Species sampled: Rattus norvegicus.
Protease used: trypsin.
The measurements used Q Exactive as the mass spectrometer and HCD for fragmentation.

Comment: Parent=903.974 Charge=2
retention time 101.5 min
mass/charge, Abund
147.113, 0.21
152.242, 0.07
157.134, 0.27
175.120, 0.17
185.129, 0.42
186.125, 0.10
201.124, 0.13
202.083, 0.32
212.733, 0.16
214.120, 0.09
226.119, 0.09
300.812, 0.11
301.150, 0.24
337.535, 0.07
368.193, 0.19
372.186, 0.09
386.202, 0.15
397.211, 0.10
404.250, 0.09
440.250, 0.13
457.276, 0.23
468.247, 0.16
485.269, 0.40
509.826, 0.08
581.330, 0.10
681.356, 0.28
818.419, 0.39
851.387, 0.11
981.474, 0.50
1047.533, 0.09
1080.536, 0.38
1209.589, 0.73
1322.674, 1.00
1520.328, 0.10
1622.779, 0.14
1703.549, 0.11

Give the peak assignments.
147.11 is y1, 157.13 is a2, 185.13 is b2, 186.13 is internal NV-CO, 201.12 is internal LS, 202.08 is internal SN, 214.12 is internal NV, 301.15 is internal SNV, 368.19 is b4-H2O, 386.20 is b4, 404.25 is y4, 457.28 is a5, 468.25 is b5-NH3, 485.27 is b5, 581.33 is b6-NH3, 681.36 is y6, 818.42 is y7, 981.47 is y8, 1080.54 is y9, 1209.59 is y10, 1322.67 is y11

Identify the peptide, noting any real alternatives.
1) ALSNVIEVYHNYSGIK | 0.99

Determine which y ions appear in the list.
y1, y4, y6, y7, y8, y9, y10 and y11.

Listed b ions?
b2, b4 and b5.

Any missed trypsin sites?
The peptide contains none.